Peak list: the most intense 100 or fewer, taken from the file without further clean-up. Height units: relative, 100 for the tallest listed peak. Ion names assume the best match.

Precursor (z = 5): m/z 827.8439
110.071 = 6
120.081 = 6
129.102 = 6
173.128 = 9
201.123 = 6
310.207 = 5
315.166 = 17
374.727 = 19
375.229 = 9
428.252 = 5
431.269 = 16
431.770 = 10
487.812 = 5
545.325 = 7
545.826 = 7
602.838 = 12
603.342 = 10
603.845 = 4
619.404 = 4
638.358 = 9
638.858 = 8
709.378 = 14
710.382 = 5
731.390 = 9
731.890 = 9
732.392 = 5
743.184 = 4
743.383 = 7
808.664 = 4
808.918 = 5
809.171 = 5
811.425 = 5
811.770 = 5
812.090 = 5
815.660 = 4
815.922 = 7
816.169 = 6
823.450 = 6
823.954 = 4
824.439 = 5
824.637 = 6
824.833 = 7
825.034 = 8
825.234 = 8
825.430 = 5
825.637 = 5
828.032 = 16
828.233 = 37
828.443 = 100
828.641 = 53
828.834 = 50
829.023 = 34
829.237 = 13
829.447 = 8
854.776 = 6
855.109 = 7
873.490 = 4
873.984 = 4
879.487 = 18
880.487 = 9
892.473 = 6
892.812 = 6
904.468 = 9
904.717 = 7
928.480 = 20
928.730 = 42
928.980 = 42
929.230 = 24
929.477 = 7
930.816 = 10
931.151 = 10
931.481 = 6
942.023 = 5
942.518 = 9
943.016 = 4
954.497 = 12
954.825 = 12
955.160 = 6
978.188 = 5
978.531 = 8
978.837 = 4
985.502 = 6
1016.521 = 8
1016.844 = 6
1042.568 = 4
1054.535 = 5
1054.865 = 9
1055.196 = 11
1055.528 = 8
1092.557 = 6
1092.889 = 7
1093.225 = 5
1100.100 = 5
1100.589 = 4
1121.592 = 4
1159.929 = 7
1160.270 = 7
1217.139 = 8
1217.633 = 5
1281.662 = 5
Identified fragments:
873.490 y15(2+)
942.023 y16(2+)
811.425 y21(3+)
619.404 b5
310.207 b5(2+)
374.727 b6(2+)
431.269 b7(2+)
487.812 b8(2+)
545.325 b9(2+)
602.838 b10(2+)
638.358 b11(2+)
731.390 b13(2+)
120.081 b2-NH3(2+)
824.439 p-NH3(5+)
110.071 imm H
375.229 b6(2+) iso1
431.770 b7(2+) iso1
545.826 b9(2+) iso1
603.342 b10(2+) iso1
603.845 b10(2+) iso2
638.858 b11(2+) iso1
731.890 b13(2+) iso1
732.392 b13(2+) iso2
824.637 p-NH3(5+) iso1
824.833 p-NH3(5+) iso2
825.034 p-NH3(5+) iso3
873.984 y15(2+) iso1
942.518 y16(2+) iso1
943.016 y16(2+) iso2
Peptide matches:
1. RVILHELLDDAADLESFDTVHNYIAEDQIIRKGAVR	fairly confident
Modified residues: none
Monoisotopic mass: 4134.1498 Da
Share of listed intensity explained: 21%
Backbone bonds with an ion: 11 of 35
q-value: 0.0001
Taxon: Akkermansia muciniphila
Residues the ladder does not order: R1-H5, A12-D13, L14-E15, S16-V20, N22-R36

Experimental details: Organism(s): Akkermansia muciniphila ATCC BAA-835. Sample conditions: strain: MucT (ATCC BAA-835); material: cells; medium: basal medium; treatment: vehicle control; time: 21 h. The peptides result from digestion with trypsin. MS2 spectra: HCD, acquired on Orbitrap Exploris 480.